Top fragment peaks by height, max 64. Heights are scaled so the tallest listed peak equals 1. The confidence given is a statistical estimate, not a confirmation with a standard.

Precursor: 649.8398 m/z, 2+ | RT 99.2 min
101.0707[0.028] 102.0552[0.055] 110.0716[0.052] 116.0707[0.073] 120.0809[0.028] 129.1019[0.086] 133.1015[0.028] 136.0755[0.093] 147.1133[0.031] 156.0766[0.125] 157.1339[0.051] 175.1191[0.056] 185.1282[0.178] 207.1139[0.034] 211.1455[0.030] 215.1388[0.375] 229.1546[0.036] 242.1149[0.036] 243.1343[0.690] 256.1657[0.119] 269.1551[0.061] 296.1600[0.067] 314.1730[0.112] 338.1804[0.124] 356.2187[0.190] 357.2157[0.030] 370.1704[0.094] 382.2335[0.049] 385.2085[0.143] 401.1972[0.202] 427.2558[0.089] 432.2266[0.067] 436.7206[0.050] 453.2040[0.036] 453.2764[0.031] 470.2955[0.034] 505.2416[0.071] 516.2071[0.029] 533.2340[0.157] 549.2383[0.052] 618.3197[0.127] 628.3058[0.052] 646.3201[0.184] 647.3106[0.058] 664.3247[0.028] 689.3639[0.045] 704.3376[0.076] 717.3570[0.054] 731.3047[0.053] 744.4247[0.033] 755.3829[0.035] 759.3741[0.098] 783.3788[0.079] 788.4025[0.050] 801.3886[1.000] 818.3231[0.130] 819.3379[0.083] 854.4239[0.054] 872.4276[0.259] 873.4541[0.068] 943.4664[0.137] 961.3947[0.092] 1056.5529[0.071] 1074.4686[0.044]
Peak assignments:
  101.0707 imm Q
  102.0552 imm E
  110.0716 imm H
  136.0755 imm Y
  156.0766 y1
  157.1339 int. LA-CO
  185.1282 int. LA
  215.1388 a2
  242.1149 int. PGS
  243.1343 b2
  256.1657 int. LAA
  296.1600 int. ELA-H2O
  314.1730 int. ELA
  356.2187 b3
  370.1704 int. PGSQ
  385.2085 int. ELAA
  401.1972 y7++
  427.2558 b4
  432.2266 y3
  436.7206 y8++
  533.2340 int. PGSQY
  646.3201 int. PGSQYL
  647.3106 y5
  704.3376 y6
  783.3788 y7-H2O
  801.3886 y7
  854.4239 y8-H2O
  872.4276 y8
  943.4664 y9
  1056.5529 y10
Candidates, best first: {"LELAAPGSQYLH": "almost certain, 99%"}
Modifications: none | Calculated monoisotopic mass: 1297.6667 Da | Measured neutral mass: 1297.665 Da | Termini: one end was not made by the enzyme

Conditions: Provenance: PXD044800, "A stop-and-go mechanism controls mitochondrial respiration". The analysed material came from Saccharomyces cerevisiae. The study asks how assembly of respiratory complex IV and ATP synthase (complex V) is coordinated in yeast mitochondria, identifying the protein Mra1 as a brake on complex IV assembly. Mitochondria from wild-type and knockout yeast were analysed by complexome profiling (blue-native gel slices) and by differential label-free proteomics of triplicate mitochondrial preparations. Digestion: trypsin. Run on Orbitrap Exploris 480.